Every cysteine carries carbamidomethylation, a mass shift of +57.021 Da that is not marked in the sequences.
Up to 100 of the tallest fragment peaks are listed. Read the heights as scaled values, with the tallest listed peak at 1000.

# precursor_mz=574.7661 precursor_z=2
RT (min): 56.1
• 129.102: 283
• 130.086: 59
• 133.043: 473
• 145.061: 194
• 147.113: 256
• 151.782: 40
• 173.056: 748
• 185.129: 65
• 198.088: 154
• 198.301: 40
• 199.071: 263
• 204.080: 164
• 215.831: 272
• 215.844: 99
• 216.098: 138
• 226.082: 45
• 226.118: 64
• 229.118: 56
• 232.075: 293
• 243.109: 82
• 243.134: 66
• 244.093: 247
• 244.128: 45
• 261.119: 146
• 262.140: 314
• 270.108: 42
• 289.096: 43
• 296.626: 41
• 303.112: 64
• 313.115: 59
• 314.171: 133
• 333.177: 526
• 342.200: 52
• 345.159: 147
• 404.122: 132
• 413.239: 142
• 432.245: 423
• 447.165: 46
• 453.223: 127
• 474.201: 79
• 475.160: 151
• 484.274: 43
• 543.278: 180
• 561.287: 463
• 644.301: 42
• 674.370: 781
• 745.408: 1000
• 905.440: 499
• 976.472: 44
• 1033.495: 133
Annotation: {"y1-H2O": 129.10, "y1-NH3": 130.09, "immonium C(cam)": 133.04, "a2": 145.06, "y1": 147.11, "b2": 173.06, "AI internal": 185.13, "AC-CO internal": 204.08, "a3": 216.10, "b3-H2O": 226.08, "EV internal": 229.12, "AC internal": 232.08, "IE internal": 243.13, "b3": 244.09, "y2-H2O": 244.13, "y2": 262.14, "GAC internal": 289.10, "ACA internal": 303.11, "AIE internal": 314.17, "y3": 333.18, "IEV internal": 342.20, "CAI internal": 345.16, "b4": 404.12, "AIEV internal": 413.24, "y4": 432.25, "a5": 447.17, "y8 2+": 453.22, "CAIE internal": 474.20, "b5": 475.16, "y5-H2O": 543.28, "y5": 561.29, "y6": 674.37, "y7": 745.41, "y8": 905.44, "y9": 976.47, "y10": 1033.50}
Sequence: N[Deamidated]GACAIEVADK
ID confidence: 99%
Runners-up: n/a
PTMs: deamidation on N1
Chemical formula: C46H77N13O19S
Calculated mass: 1147.5179 Da
Precursor mass error: -0.3 ppm
Share of listed intensity explained: 86%
Cleavages seen: 10 of 10
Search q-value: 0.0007
Stretches of unproven order: none

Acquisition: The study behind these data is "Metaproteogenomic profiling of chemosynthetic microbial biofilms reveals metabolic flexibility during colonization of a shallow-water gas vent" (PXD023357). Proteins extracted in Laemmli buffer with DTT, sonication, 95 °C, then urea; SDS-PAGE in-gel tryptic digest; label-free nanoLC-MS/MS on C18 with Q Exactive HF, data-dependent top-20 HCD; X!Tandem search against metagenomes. Sample conditions: organism: microbial mat metagenome (Epsilon- and Gammaproteobacteria); material: filamentous microbial biofilm; setting: shallow-water marine gas vent, about 3 m depth; extract: total protein, Laemmli buffer and urea, in-gel trypsin digest; method: label-free nanoLC-MS/MS, C18, Q Exactive HF, data-dependent acquisition. The proteins were cleaved with trypsin.